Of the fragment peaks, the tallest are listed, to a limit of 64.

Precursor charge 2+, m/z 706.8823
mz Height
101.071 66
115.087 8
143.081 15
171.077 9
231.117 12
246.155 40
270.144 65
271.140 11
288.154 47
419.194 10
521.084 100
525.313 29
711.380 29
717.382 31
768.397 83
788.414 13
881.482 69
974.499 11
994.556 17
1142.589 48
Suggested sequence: STVMLLGGEPVGPR
Chance of being right: 90%
Next best: none close
Modifications: none
Molecular formula: C61H105N17O19S
Mass error: +0.5 ppm
Explained intensity: 52%
Backbone bonds with an ion: 6 of 13
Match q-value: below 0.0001
Protein: Pirin-like protein CC_3178 (CC_3178, P58114)
Species: Caulobacter vibrioides
Neutral mass: 1411.750 Da
Order not fixed by the main ion series: S1-V3, G8-E9, P10-R14
Annotated peaks: 171.08 b2-H2O, 231.12 int(VM), 270.14 b3-H2O, 288.15 b3, 419.19 b4, 525.31 y5, 711.38 y7, 768.40 y8, 881.48 y9, 994.56 y10

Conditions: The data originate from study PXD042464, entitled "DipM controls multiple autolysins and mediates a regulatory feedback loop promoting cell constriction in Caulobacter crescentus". The sample comes from Caulobacter vibrioides. Formaldehyde-crosslinked cells grown in M2G with xylose were lysed (French press, Triton X-100), anti-FLAG magnetic bead pull-down, on-bead trypsin digestion, C18 cleanup, LC-MS/MS on Q Exactive Plus. Enzyme: trypsin. Fragmentation by HCD; spectra measured on Q Exactive Plus.